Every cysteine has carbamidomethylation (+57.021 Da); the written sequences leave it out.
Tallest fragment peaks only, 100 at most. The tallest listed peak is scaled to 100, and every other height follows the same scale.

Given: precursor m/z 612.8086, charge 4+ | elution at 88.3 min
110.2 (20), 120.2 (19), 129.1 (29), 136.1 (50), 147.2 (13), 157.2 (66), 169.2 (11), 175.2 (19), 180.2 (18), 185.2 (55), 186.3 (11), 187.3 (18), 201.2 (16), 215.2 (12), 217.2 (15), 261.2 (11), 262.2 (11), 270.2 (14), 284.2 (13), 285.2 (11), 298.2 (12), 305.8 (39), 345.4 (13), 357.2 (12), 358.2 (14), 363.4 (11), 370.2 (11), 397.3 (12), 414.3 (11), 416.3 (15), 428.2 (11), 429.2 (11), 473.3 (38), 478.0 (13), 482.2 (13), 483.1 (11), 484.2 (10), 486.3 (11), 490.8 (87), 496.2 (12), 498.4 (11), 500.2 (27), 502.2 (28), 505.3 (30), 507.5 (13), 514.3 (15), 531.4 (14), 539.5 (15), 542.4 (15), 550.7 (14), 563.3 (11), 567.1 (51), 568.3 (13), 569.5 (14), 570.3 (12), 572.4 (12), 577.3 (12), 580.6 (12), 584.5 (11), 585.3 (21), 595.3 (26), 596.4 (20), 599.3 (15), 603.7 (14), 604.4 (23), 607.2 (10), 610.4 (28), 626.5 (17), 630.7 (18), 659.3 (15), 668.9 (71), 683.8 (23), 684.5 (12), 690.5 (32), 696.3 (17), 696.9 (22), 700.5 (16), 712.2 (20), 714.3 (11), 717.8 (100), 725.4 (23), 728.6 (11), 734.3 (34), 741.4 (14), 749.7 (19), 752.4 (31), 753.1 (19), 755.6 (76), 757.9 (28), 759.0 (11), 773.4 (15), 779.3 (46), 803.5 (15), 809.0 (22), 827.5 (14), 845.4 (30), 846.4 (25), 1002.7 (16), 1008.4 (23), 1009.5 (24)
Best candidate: LALM[+15.9949]NCLLHDIEGNLDHGGAIR [99%]
Modifications: oxidation on M4 | Formula: C103H170N32O33S2 | Monoisotopic mass: 2447.2049 Da | Mass error: +0.1 ppm | Cleavages seen: 14 of 21 | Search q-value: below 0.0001 | Residues whose order the peaks leave open: N5-L7, I11-E12, G13-L15, G19-I21
Peak labels:
110.2	immonium H
157.2	a2
175.2	y1
185.2	b2
270.2	a3 or y2-18
298.2	b3
305.8	y6^2
416.3	y4
473.3	y5
505.3	y10^2
610.4	y6
626.5	y12^2
668.9	y18^3
683.8	y13^2
717.8	y19^3
725.4	y7
752.4	y14^2
755.6	y20^3
779.3	y21^3
809.0	y15^2
1002.7	y18^2
1009.5	y10

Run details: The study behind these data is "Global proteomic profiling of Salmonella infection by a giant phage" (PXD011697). Taxon: Salmonella phage SPN3US. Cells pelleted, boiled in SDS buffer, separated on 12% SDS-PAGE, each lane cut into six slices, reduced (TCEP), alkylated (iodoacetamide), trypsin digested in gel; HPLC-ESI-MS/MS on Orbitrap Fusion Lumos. Conditions of this sample: material: cells; medium: M9CA medium with glucose. Digestion: trypsin. The instrument was Orbitrap Fusion Lumos. Fragment tolerance: 0.5 m/z.